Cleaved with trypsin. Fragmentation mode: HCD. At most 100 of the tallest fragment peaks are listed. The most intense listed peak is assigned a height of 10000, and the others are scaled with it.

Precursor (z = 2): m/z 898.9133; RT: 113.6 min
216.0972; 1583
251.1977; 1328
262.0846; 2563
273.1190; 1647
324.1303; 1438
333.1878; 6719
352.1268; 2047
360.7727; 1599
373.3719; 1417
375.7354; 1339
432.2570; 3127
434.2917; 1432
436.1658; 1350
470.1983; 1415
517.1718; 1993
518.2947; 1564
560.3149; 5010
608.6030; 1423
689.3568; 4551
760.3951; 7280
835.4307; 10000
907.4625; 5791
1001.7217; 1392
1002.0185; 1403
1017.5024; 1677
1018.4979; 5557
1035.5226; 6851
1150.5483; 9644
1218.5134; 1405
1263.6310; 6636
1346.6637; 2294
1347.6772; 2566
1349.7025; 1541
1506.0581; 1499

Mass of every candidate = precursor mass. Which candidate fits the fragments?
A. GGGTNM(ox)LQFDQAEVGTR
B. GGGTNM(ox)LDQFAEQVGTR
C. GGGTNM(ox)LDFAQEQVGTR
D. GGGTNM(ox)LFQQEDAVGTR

Candidate B. For the b and y ions, the match counts are 6 for A, 10 for B, 8 for C and 5 for D.

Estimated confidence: very high
Assignments: {"1150.5483": "y10+", "760.3951": "y7+", "1035.5226": "y9+", "333.1878": "y3+", "1263.6310": "y11+", "907.4625": "y8+", "1018.4979": "y9-NH3+", "560.3149": "y5+", "689.3568": "y6+", "432.2570": "y4+", "1347.6772": "y12-CH4SO+ 13C", "262.0846": "internal NM(ox)", "1346.6637": "y12-CH4SO+", "517.1718": "b6-NH3+", "1017.5024": "y9-H2O+", "273.1190": "b4+", "216.0972": "internal TN", "470.1983": "b6-CH4SO+"}